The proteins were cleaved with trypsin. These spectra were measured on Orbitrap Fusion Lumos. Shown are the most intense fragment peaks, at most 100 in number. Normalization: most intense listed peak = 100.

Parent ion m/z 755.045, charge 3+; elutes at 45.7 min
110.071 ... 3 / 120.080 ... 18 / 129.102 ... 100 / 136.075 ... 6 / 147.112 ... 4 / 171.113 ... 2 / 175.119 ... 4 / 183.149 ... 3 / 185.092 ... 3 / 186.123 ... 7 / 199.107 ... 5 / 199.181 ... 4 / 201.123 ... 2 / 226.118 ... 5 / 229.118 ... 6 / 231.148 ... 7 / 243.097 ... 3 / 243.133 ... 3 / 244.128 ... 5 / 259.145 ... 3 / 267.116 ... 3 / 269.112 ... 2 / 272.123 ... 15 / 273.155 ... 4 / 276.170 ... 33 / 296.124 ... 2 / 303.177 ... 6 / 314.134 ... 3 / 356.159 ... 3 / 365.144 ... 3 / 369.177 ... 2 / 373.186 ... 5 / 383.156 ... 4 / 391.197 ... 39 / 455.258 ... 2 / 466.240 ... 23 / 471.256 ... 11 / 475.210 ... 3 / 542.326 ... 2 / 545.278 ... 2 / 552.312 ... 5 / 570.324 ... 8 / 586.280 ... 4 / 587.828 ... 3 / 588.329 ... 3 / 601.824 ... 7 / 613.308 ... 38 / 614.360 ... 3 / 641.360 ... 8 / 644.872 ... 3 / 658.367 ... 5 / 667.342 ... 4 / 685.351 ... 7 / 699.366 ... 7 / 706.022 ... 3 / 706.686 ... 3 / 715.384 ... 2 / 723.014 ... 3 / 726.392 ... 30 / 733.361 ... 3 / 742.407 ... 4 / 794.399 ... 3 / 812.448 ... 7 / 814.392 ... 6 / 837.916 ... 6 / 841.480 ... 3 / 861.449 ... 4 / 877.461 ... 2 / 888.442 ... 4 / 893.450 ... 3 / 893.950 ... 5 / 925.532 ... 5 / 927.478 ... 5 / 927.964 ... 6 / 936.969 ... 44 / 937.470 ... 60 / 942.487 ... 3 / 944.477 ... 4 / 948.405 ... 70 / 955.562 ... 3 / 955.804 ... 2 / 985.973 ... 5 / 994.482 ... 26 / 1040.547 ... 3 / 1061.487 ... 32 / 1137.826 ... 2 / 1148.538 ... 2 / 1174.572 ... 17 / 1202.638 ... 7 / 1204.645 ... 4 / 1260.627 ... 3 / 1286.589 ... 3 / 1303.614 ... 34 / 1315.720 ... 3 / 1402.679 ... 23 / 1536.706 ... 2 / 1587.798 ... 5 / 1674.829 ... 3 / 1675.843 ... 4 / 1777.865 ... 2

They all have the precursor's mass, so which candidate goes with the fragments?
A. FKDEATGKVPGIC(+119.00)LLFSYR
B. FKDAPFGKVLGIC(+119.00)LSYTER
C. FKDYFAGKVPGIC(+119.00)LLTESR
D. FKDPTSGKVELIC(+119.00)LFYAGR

D
Matched b and y ions per candidate: 5 for A, 6 for B, 5 for C and 25 for D.

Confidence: very likely, 90%
Matched peaks: 120.080: imm(F), 136.075: imm(Y), 171.113: internal-PT-28, 175.119: y1, 186.123: internal-GK, 199.107: internal-PT, 201.123: internal-VE-28, 229.118: internal-VE, 243.133: internal-EL, 244.128: internal-KD, 259.145: b2-17, 273.155: internal-SGK, 276.170: b2, 296.124: internal-DPT-18, 303.177: y3, 314.134: internal-DPT, 373.186: b3-18, 391.197: b3, 466.240: y4, 471.256: internal-PTSGK, 545.278: b10^2, 570.324: internal-PTSGKV, 601.824: b11^2, 613.308: y5, 658.367: b12^2, 706.022: y18^3, 726.392: y6, 794.399: y13^2, 837.916: y14^2, 861.449: b8, 888.442: y15^2, 927.964: y16-18^2, 936.969: y16^2, 937.470: y16^2+i, 948.405: y7, 985.973: y17-17^2, 994.482: y17^2, 1061.487: y8, 1174.572: y9, 1202.638: b11, 1286.589: y10-17, 1303.614: y10, 1315.720: b12, 1402.679: y11, 1587.798: y13, 1674.829: y14, 1675.843: y14+i